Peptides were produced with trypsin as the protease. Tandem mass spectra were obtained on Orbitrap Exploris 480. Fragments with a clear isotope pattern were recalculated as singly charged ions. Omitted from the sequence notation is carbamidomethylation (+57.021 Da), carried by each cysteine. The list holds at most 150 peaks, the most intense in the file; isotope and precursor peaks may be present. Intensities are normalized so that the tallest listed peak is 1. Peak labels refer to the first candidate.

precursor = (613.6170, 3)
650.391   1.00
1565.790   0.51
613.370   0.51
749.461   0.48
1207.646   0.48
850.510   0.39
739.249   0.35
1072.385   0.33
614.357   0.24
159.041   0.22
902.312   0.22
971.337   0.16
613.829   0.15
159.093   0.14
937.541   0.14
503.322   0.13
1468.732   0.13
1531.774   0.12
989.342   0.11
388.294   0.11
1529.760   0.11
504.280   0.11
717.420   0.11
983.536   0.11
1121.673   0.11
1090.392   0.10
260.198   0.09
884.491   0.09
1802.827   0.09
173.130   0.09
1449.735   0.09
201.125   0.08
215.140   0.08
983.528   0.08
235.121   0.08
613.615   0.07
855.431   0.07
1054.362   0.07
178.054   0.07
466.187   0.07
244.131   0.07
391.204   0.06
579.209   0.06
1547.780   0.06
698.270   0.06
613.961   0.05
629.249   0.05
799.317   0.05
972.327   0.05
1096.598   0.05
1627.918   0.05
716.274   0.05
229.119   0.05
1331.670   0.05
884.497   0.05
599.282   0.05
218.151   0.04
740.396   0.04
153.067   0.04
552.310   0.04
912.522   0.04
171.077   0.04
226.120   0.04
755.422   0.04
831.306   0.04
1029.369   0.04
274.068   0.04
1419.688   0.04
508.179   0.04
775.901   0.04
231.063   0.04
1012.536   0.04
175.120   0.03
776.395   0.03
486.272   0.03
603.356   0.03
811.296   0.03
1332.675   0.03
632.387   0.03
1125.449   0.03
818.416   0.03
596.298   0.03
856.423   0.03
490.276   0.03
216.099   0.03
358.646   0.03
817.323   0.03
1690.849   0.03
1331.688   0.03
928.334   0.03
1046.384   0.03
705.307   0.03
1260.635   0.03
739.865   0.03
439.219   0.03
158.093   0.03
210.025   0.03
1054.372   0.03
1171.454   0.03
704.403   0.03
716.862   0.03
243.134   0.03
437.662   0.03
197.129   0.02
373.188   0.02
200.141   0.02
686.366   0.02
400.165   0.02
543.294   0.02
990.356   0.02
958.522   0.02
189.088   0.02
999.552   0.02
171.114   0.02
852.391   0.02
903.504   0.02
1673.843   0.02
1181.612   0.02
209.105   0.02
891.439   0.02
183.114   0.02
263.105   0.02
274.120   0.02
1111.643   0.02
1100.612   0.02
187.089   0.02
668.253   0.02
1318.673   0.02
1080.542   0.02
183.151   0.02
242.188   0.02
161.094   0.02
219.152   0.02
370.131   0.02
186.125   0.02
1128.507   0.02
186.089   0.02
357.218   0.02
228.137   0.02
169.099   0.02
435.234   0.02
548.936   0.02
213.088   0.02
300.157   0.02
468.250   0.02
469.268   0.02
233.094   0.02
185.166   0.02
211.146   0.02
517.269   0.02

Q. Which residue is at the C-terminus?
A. Lysine (K).

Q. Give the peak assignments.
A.
- y2, 260.198
- y3, 388.294
- y4, 503.322
- y5, 650.391
- y6, 749.461
- y7, 850.510
- y8, 937.541
- y8++, 469.268
- y9, 1100.612
- y10, 1260.635
- y11, 1331.670
- y12, 1468.732
- y13, 1565.790
- b1, 159.041
- b2, 274.068
- b4, 508.179
- b6, 739.249
- b6++, 370.131
- b7, 902.312
- b8, 989.342
- b9, 1090.392
- y2-H2O, 242.188
- y5-H2O, 632.387
- y13-H2O, 1547.780
- b8-H2O, 971.337
- b9-H2O, 1072.385
- b10-H2O, 1171.454
- int ST-CO, 161.094
- int ST-H2O, 171.077
- int TV-CO, 173.130
- int TV-H2O, 183.114
- int ST, 189.088
- int TV, 201.125
- int HA, 209.105
- int DP, 213.088
- int PH, 235.121
- int DK, 244.131
- int FD, 263.105
- int DKL, 357.218
- int PHAC, 466.187
- int FDKL, 504.280
- int PHACY, 629.249
- y11 M+1, 1332.675

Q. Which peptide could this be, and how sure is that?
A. (+43.01)-DDPHACYSTVFDKLK
Match probability: 90%
Other candidates: none